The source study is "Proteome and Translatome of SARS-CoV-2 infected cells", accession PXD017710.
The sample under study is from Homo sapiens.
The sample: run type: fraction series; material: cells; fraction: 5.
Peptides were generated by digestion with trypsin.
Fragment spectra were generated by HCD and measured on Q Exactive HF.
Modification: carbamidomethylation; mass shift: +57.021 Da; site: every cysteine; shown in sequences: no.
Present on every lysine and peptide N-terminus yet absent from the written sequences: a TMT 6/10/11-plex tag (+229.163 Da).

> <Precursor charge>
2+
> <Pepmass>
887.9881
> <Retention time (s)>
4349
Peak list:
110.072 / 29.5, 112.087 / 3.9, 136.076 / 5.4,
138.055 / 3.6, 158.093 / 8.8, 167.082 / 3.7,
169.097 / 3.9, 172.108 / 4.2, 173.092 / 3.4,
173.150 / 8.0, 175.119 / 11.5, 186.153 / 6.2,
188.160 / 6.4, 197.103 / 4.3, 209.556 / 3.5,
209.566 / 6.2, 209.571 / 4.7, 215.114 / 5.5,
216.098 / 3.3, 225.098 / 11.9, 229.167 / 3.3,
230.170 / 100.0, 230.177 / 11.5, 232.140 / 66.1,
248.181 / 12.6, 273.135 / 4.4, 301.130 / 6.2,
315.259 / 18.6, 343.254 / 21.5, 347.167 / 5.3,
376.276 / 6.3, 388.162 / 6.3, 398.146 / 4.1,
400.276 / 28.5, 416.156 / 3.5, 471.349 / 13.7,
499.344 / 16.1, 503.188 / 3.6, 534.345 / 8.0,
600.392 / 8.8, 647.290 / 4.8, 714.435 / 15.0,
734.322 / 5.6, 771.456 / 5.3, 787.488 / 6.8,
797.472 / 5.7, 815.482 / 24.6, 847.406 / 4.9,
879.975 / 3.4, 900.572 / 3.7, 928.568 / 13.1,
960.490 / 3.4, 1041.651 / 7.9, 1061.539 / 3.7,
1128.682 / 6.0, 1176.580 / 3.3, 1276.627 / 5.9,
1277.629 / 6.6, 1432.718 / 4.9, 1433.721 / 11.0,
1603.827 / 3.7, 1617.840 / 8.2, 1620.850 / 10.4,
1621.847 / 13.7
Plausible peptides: {"LGVTNTIISHYDGR": 0.99}
Mods: only the fixed ones | Molecular formula: C75[13C]4H128N21[15N]O24 | Theoretical neutral mass: 1773.9576 Da | Share of listed intensity explained: 76% | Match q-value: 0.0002 | Neutral mass: 1773.962 Da | Residues whose order the peaks leave open: H10-Y11
Fragment ions:
intact tag	230.170
y2	232.140
imm(H)	110.072
b2	400.276
b6	815.482
b1	343.254
a1	315.259
b3	499.344
b5	714.435
a3	471.349
b7	928.568
int(SH)	225.098
y1	175.119
y1-NH3	158.093
b4	600.392
b8	1041.651
a6	787.488
y11 isotope	1277.629
int(SHY)	388.162
int(HY)	301.130
b9	1128.682
y11	1276.627
b6-H2O	797.472
y6	734.322
y2-NH3	215.114
imm(Y)	136.076
y3	347.167
y13	1432.718
y7	847.406
y5	647.290
int(HY-CO)	273.135
int(SH-CO)	197.103
imm(R-NH3)	112.087
a7	900.572
y9	1061.539
int(SHYD)	503.188
int(HYD)	416.156
y8	960.490
int(TN)	216.098